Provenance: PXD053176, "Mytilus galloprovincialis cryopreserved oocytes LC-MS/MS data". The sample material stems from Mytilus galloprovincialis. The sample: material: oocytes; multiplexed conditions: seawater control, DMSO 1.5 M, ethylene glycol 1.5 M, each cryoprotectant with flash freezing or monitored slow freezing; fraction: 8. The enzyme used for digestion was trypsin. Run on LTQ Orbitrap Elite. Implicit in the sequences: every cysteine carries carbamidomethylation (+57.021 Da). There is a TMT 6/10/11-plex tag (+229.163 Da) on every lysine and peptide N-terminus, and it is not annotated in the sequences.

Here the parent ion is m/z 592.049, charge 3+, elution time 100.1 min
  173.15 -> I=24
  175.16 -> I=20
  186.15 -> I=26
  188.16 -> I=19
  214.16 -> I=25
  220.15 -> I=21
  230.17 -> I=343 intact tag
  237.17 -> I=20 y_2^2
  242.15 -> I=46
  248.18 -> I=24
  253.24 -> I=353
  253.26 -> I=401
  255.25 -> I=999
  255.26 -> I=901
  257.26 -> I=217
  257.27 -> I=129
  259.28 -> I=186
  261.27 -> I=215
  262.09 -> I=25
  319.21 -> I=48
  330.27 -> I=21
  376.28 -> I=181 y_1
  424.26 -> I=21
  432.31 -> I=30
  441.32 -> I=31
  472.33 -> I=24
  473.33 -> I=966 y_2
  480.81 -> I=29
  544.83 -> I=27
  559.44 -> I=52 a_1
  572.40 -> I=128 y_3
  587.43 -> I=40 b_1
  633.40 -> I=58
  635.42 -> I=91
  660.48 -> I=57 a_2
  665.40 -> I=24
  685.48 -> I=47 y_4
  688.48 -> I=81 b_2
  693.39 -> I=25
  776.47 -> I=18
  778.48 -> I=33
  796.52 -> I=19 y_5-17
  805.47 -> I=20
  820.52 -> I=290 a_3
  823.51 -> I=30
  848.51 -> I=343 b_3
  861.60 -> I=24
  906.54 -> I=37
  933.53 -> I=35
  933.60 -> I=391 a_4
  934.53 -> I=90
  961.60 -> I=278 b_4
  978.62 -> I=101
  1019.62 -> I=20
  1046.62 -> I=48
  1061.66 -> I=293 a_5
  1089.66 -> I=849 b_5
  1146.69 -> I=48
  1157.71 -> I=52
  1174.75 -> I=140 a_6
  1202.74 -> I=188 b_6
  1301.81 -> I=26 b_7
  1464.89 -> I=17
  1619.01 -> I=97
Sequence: KTCIQLVPK, 99%
Formula: C72[13C]12H147N16[15N]3O19S | Share of listed intensity explained: 50% | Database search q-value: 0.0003 | Stretches of unproven order: none